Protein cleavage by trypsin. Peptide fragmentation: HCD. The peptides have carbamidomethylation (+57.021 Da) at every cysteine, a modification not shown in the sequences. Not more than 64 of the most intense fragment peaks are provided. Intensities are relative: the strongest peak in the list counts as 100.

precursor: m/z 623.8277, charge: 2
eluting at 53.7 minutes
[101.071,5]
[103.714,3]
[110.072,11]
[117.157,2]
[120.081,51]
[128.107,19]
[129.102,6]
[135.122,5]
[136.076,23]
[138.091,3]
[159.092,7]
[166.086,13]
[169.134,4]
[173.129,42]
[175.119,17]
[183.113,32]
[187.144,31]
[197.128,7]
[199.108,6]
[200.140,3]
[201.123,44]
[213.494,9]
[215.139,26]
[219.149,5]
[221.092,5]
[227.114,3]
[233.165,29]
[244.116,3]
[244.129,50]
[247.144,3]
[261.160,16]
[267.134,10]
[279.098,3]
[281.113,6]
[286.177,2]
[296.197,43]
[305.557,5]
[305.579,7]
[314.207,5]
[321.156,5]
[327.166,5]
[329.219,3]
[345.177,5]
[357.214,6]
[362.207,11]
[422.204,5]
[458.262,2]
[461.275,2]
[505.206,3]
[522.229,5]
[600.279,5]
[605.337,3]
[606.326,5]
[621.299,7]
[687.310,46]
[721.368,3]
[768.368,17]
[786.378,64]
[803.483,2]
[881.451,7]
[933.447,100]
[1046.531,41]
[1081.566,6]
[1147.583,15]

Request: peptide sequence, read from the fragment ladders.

The precursor m/z of 623.8277 at charge 2+ translates to a neutral mass of 1245.641 Da.

y series from the C-terminal end, starting value H2O + H+ (19.018):
y1 166.086: +147.068 = F
y2 281.113: +115.027 = D
y4 600.279: +319.166 = tentatively R + Y, order unknown
y5 687.310: +87.031 = S
y6 786.378: +99.068 = V
y7 933.447: +147.069 = F
y8 1046.531: +113.084 = L/I
y9 1147.583: +101.052 = T
Intact peptide (MH+) less the final y ion: 99.07 = V

b ions: N-terminus first, starting mass one proton (1.007):
b2 201.123: +200.116 = tentatively L/I + S, or T + V, order unknown
b3 314.207: +113.084 = L/I
b4 461.275: +147.068 = F
b? 803.483: +342.208 = a gap, left open
b? 1081.566: +278.083 = tentatively D + Y, or M + M(+15.99), order unknown
End of the b ladder to MH+ - H2O: 147.07 = F

Across the two ladders, b 803.483 to the complement of y 600.279: 156.11 = R
Across the two ladders, b 803.483 to the complement of y 281.113: 163.06 = Y

Sequence matched: VTIFVSRYDF (theoretical mass 1245.639 Da). Caveat: nothing in these steps tells L from I.

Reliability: high, 99%
Peak assignments:
166.086	y1
281.113	y2
600.279	y4
687.310	y5
786.378	y6
933.447	y7
1046.531	y8
1147.583	y9
201.123	b2
314.207	b3
461.275	b4
803.483	b7
1081.566	b9
768.368	y6-H2O
183.113	b2-H2O
296.197	b3-H2O
173.129	a2
187.144	int. TI-CO
197.128	int. TI-H2O
215.139	int. TI
219.149	int. FV-CO
233.165	int. IF-CO
247.144	int. FV
261.160	int. IF
279.098	int. YD
362.207	int. TIF
522.229	int. SRYD
120.081	imm. F
136.076	imm. Y